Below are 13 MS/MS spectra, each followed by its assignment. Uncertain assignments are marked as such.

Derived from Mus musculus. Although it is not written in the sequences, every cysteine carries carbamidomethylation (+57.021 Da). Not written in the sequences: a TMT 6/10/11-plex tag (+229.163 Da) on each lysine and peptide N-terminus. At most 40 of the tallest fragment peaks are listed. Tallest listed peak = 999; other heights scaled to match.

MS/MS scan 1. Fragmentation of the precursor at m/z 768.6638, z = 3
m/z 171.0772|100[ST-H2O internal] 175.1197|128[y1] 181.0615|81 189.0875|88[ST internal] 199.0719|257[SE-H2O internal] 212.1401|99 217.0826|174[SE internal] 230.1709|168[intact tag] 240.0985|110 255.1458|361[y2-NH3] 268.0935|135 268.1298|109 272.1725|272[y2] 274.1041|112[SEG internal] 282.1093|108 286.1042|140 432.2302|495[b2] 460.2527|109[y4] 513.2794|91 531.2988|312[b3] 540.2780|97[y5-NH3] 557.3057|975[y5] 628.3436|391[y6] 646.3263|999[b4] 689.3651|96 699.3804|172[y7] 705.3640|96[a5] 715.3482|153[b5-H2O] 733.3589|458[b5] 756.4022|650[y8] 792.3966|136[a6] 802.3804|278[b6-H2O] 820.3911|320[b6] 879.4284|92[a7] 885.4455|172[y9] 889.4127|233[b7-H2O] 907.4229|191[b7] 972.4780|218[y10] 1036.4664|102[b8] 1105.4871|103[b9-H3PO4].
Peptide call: SDVDSSSES[Phospho]ESEGAAPSTPR
Probability correct: 95%
Mods: phosphorylation on S9
Cleavages seen: 16 of 19

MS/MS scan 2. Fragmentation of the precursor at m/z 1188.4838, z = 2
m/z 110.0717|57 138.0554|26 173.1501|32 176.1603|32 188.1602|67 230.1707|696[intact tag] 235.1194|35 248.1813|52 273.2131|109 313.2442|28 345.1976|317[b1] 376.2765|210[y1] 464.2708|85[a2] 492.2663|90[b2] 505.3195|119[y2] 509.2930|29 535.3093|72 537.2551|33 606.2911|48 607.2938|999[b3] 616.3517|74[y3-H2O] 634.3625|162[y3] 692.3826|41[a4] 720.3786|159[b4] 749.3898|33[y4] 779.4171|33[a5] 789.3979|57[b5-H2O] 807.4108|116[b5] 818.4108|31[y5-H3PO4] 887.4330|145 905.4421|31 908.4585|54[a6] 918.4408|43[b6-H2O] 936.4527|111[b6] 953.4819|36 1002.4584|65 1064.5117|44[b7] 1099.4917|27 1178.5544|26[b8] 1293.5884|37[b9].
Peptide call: DFDISEQNDS[Phospho]S[Phospho]DEEK
Probability correct: 99%
Mods: phosphorylation on S10 and phosphorylation on S11
Cleavages seen: 13 of 14

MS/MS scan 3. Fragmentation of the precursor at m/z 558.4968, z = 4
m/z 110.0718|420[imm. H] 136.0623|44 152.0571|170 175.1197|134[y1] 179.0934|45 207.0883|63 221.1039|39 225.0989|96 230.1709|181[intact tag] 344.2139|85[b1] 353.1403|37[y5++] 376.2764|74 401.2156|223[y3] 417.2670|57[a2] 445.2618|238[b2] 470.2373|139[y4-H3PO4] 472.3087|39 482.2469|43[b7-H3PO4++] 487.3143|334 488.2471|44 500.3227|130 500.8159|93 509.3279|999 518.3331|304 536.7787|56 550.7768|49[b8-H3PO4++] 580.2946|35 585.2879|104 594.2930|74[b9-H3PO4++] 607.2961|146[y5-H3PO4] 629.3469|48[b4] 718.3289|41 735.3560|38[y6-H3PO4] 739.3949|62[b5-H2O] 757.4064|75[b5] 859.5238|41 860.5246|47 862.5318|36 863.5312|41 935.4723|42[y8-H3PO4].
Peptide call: NTPSQHS[Phospho]HSIQHS[Phospho]PER
Probability correct: 90%
Not ruled out: NTPS[Phospho]QHSHSIQHS[Phospho]PER (10%)
Too few site-determining ions to place the modification firmly.
Mods: phosphorylation on S7 and phosphorylation on S13
Cleavages seen: 7 of 15

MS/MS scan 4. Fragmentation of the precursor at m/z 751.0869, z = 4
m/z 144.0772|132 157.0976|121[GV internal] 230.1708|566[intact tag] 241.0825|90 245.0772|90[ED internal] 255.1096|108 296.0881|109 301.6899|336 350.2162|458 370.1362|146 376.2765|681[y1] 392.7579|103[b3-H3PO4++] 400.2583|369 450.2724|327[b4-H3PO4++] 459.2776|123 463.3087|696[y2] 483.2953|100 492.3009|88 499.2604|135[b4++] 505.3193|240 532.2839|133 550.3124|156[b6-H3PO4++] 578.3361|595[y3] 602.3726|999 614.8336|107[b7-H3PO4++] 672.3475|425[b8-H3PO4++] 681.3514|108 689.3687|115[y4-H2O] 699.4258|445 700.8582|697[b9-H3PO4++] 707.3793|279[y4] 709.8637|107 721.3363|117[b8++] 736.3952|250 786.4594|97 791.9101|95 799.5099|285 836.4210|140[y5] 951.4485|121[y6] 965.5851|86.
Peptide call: QKS[Phospho]DAEEDGVTGS[Phospho]QDEEDSK
Probability correct: 60%
Not ruled out: QKS[Phospho]DAEEDGVT[Phospho]GSQDEEDSK (40%)
Too few site-determining ions to place the modification firmly.

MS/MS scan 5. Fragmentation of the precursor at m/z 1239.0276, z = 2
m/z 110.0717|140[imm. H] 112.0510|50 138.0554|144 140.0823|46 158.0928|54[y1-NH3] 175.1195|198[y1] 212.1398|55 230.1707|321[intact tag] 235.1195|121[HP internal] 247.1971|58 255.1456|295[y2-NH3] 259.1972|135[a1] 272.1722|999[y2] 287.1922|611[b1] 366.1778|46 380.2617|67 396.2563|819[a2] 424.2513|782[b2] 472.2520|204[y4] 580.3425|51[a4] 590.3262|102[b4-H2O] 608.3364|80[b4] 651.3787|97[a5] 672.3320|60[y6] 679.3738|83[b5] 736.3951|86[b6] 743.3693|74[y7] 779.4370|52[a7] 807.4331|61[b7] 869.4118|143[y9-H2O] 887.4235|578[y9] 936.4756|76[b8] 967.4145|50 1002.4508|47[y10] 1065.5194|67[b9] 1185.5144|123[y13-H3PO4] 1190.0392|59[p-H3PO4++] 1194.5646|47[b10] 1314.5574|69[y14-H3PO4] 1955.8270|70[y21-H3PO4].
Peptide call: GHPSAGAEEEGGS[Phospho]DGSAAEAEPR
Probability correct: 95%
Mods: phosphorylation on S13
Cleavages seen: 16 of 22

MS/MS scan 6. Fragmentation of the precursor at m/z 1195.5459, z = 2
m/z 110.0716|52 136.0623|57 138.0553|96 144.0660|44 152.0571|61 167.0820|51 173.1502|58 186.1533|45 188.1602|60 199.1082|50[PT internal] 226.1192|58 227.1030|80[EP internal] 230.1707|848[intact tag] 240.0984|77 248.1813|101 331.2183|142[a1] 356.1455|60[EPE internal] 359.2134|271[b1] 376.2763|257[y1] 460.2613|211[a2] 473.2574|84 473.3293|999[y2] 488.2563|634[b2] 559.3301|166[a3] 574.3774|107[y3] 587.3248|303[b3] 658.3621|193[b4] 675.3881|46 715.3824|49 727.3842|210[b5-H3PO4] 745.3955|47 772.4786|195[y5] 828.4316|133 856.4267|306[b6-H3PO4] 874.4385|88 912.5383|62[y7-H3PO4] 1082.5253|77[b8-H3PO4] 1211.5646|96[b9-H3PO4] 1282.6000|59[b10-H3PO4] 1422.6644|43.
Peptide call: EEVAS[Phospho]EPEEAAS[Phospho]PTTPK
Probability correct: 98%
Mods: phosphorylation on S5 and phosphorylation on S12
Cleavages seen: 8 of 16

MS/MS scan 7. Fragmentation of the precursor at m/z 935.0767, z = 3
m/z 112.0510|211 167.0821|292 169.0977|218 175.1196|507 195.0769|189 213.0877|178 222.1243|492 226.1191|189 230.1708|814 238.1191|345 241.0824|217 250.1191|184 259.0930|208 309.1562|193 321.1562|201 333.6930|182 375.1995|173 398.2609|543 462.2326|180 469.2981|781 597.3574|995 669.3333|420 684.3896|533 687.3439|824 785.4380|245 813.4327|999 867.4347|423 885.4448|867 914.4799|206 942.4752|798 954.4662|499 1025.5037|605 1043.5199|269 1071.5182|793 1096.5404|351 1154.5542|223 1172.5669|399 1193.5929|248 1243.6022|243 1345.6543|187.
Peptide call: unknown

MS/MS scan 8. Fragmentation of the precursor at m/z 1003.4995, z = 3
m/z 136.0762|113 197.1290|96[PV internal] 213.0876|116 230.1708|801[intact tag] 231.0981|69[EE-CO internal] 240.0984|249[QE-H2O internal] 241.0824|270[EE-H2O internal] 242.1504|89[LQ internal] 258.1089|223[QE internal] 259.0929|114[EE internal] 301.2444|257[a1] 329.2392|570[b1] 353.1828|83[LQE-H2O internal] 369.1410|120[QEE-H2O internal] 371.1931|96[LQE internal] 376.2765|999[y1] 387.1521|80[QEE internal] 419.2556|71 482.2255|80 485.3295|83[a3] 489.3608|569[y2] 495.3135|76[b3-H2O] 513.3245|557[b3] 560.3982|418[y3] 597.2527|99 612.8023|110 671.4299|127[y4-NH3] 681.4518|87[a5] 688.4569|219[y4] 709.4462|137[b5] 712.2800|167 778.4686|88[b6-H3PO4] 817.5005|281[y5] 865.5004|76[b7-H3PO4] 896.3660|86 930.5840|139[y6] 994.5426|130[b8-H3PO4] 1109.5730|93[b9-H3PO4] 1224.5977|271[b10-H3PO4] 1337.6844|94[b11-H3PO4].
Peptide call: VPSPVS[Phospho]SEDDLQEEEQLEQAIK
Probability correct: 60%
Not ruled out: VPSPVSS[Phospho]EDDLQEEEQLEQAIK (35%)
Too few site-determining ions to place the modification firmly.

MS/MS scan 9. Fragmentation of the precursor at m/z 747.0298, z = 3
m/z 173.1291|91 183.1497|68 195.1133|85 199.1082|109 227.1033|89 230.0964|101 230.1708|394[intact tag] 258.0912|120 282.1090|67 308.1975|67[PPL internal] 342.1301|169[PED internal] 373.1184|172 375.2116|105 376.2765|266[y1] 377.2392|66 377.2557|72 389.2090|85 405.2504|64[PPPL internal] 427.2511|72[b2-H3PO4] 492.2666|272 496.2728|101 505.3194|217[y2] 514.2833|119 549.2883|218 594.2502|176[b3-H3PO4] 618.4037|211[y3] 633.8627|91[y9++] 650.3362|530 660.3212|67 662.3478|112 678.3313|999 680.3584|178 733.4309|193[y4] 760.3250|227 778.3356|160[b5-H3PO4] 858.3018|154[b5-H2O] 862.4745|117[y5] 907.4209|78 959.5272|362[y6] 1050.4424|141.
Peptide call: S[Phospho]QS[Phospho]PSPPPLPEDLEK
Probability correct: 45%
Not ruled out: S[Phospho]QSPS[Phospho]PPPLPEDLEK (30%); SQS[Phospho]PS[Phospho]PPPLPEDLEK (25%)
Too few site-determining ions to place the modification firmly.

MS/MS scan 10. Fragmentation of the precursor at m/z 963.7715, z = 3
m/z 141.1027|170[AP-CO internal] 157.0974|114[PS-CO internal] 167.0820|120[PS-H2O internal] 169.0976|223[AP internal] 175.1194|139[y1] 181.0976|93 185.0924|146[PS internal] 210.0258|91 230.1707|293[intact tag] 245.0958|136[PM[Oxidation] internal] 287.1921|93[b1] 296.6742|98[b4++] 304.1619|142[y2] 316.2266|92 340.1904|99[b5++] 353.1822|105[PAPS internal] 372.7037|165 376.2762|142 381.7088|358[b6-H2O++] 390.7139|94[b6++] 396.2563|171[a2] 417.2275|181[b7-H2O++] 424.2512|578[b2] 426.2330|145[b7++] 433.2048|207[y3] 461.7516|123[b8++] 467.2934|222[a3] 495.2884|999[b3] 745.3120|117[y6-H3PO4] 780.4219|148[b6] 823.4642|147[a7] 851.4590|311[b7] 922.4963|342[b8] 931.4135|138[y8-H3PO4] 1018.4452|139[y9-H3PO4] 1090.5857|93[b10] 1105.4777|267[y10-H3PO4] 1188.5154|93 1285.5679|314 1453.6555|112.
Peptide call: GHAPSTAAPAPSPAPM[Oxidation]SSSVQS[Phospho]DEER
Probability correct: 85%
Not ruled out: GHAPSTAAPAPSPAPM[Oxidation]SSS[Phospho]VQSDEER (10%)
Too few site-determining ions to place the modification firmly.
Mods: oxidation on M16 and phosphorylation on S22
Cleavages seen: 12 of 25

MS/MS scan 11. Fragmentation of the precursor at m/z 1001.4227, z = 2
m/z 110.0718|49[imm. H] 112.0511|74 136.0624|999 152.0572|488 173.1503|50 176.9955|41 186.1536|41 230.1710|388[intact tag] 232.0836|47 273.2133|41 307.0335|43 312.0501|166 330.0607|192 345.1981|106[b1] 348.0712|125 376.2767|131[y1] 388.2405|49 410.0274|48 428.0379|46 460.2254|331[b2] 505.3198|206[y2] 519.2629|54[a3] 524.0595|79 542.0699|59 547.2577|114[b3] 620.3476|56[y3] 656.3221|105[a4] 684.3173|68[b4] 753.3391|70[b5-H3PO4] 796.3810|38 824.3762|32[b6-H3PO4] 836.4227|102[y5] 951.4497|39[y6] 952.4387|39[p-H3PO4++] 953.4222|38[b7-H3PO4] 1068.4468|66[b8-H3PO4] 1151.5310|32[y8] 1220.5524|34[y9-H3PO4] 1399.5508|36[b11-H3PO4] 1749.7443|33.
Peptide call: DDSHS[Phospho]AEDSEDEK
Probability correct: 99%
Mods: phosphorylation on S5
Cleavages seen: 10 of 12

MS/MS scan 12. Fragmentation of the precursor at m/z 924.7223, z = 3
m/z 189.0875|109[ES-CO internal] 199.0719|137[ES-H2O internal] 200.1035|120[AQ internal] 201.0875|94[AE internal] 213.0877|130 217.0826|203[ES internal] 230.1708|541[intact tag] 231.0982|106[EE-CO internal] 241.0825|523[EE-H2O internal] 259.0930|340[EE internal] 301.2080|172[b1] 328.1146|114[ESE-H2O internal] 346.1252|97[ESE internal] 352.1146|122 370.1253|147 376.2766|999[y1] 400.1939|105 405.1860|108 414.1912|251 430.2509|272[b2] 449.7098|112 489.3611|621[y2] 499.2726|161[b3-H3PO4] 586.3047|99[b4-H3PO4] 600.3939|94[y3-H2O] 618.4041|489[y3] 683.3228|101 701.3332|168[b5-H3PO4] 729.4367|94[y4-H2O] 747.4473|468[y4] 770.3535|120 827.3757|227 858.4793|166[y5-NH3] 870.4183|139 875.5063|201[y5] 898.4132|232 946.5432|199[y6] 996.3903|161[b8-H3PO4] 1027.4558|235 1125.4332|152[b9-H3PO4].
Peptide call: AES[Phospho]SDS[Phospho]GAESEEEEAQEELK
Probability correct: 75%
Not ruled out: AESS[Phospho]DS[Phospho]GAESEEEEAQEELK (20%)
Too few site-determining ions to place the modification firmly.

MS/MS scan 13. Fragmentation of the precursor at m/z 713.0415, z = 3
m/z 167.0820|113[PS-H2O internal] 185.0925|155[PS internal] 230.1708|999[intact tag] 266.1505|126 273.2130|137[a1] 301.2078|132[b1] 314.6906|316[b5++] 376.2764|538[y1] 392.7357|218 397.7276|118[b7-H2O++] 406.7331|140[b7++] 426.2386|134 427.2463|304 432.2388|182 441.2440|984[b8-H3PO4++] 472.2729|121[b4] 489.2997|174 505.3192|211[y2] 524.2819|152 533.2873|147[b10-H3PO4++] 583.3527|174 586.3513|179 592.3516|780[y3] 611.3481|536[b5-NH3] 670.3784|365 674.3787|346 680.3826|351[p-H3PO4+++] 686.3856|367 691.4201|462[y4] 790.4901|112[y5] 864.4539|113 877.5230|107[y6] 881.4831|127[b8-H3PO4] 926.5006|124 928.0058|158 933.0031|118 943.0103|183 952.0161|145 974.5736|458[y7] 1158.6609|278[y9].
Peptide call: AGGGRPSS[Phospho]PSPSVVSEK
Probability correct: 75%
Not ruled out: AGGGRPS[Phospho]SPSPSVVSEK (20%)
Too few site-determining ions to place the modification firmly.